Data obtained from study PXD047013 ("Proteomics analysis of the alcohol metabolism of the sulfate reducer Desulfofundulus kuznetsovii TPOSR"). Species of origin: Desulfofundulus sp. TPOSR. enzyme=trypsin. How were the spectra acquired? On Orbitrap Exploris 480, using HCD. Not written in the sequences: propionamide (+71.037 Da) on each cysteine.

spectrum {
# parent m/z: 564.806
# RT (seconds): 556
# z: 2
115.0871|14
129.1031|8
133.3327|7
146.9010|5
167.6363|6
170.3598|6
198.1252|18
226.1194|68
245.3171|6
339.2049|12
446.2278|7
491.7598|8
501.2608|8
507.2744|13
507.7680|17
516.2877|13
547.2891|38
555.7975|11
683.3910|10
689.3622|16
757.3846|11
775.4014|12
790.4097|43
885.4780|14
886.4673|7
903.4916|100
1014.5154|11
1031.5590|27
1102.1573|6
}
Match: PQLTSRPSDK (almost certain, 99%)
Calculated mass: 1127.5935 Da; Cleavages seen: 6 of 9; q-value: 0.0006; Protein: Carbon monoxide dehydrogenase (SAMN02745219_00981, A0A1M6DNC7); Position in protein: 7-16; Order taken from the database: S5-R6, P7-D9
Interpreted peaks: 903.4916 -> y8, 226.1194 -> b2, 790.4097 -> y7, 1031.5590 -> y9, 198.1252 -> a2, 507.7680 -> y9-NH3(2+), 689.3622 -> y6, 885.4780 -> y8-H2O, 516.2877 -> y9(2+), 507.2744 -> y9-H2O(2+), 339.2049 -> b3, 1014.5154 -> y9-NH3, 555.7975 -> p-H2O(2+), 683.3910 -> b6, 129.1031 -> y1-H2O, 491.7598 -> b9(2+), 446.2278 -> y4, 886.4673 -> y8-NH3